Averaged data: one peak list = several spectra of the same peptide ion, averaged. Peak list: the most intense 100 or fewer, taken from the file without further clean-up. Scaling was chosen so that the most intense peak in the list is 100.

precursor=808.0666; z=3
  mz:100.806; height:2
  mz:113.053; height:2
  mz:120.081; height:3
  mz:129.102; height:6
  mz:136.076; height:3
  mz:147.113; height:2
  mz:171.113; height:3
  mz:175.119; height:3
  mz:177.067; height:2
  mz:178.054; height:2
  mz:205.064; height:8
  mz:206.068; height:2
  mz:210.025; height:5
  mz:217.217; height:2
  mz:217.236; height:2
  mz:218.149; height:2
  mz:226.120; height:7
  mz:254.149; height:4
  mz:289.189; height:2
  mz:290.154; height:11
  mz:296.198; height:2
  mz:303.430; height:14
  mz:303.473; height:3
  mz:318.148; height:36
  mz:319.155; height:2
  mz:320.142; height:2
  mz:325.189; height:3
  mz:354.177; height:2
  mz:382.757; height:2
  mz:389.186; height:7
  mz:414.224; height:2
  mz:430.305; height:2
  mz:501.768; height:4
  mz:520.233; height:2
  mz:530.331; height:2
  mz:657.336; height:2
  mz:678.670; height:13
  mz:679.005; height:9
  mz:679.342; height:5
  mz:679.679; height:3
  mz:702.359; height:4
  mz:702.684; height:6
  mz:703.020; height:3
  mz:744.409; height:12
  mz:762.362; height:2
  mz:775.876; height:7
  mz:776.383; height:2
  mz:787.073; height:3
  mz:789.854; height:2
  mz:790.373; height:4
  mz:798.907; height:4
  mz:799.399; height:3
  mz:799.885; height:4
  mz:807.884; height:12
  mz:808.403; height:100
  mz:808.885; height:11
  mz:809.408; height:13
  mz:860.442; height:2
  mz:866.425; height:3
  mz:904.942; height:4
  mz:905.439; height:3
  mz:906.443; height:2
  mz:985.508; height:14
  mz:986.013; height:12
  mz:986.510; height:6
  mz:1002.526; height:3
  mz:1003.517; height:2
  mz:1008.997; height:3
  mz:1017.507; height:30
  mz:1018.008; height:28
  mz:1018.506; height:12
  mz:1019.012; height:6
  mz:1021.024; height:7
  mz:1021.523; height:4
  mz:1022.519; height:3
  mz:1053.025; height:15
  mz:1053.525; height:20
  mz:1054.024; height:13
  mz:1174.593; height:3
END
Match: M[+15.9949]GIAPQQM[+15.9949]LFVGDSRNDIQAAK [almost certain, 99%]
Modifications: oxidation on M1 and oxidation on M8
Molecular formula: C102H168N30O34S2
Calculated mass: 2421.1781 Da
Backbone bonds with an ion: 10 of 21
From protein: Phosphoglycolate phosphatase (gph, P32662)
Residues: 180-201
Species: Escherichia coli
Residues whose order the peaks leave open: M1-G2, P5-Q6, Q7-V11, G12-D13, S14-D17, I18-Q19
Ions assigned: b3 (318.148); y18^2+ (1017.507); y18^2+ isotope (1018.008); y19^2+ isotope (1053.525); y19^2+ (1053.025); y9-NH3 (985.508); y19^2+ 2nd isotope (1054.024); y18^2+ 2nd isotope (1018.506); a3 (290.154); b2 (205.064); b4 (389.186); y19-CH4SO^2+ (1021.024); PQ internal (226.120); y18^2+ 3rd isotope (1019.012); y19^3+ isotope (702.684); y9-NH3 isotope (986.510); y1-H2O (129.102); y19-CH4SO^2+ isotope (1021.523); y9^2+ (501.768); y19^3+ (702.359); b3-CH4SO (254.149); y16^2+ (904.942); y18-NH3^2+ (1008.997); GI internal (171.113); y9 (1002.526); y11 (1174.593); y16^2+ isotope (905.439); y19^3+ 2nd isotope (703.020); b4-CH4SO (325.189); immonium F (120.081); y9 isotope (1003.517); y2 (218.149); y1 (147.113); y5 (530.331); b3 isotope (319.155); b2 isotope (206.068); a2 (177.067); PQQ internal (354.177); y3 (289.189)

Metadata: Source species: Escherichia coli. Fragmentation used: HCD.